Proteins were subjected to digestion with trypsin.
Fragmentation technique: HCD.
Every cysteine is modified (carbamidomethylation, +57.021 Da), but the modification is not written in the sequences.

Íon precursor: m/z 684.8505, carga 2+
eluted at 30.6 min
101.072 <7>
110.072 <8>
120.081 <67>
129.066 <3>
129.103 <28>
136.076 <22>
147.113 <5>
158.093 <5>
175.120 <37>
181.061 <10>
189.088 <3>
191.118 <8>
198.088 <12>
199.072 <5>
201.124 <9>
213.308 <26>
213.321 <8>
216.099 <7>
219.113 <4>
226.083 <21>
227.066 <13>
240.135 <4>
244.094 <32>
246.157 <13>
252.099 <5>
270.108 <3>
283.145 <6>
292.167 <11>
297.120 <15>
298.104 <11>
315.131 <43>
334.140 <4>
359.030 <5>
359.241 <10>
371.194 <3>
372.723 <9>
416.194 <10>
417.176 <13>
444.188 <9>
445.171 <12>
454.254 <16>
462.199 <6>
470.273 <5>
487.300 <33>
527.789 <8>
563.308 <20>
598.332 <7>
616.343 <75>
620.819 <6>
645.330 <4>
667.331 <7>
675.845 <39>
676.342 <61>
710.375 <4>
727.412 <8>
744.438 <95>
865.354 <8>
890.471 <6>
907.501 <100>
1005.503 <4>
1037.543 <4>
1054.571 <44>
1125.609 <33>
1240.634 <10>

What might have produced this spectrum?
QDAFYKEQLAR [almost certain]

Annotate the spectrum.
- 175.120: y1 +R
- 246.157: y2 +A
- 359.241: y3 +L
- 487.300: y4 +Q
- 616.343: y5 +E
- 744.438: y6 +K
- 372.723: y6^2
- 907.501: y7 +Y
- 454.254: y7^2
- 1054.571: y8 +F
- 527.789: y8^2
- 1125.609: y9 +A
- 563.308: y9^2
- 1240.634: y10 +D
- 620.819: y10^2
- 244.094: b2 +QD
- 315.131: b3 +A
- 462.199: b4 +F
- 158.093: y1-NH3
- 470.273: y4-NH3
- 598.332: y5-H2O
- 727.412: y6-NH3
- 890.471: y7-NH3
- 1037.543: y8-NH3
- 226.083: b2-H2O
- 227.066: b2-NH3
- 297.120: b3-H2O
- 298.104: b3-NH3
- 444.188: b4-H2O
- 445.171: b4-NH3
- 101.072: a1
- 216.099: a2
- 675.845: p-H2O^2
- 676.342: p-NH3^2
- 191.118: internal AF-CO
- 219.113: internal AF
- 292.167: internal YK
- 334.140: internal DAF
- 371.194: internal EQL
- 120.081: imm(F)
- 136.076: imm(Y)

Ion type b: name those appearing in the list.
b2, b3 and b4.

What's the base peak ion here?
The identity of the m/z 907.501 peak is y7: the last 7 residues (YKEQLAR), charge 1+.

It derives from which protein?
MICOS complex subunit MIC19 (CHCHD3, Q9NX63, Homo sapiens), residues 137 to 147.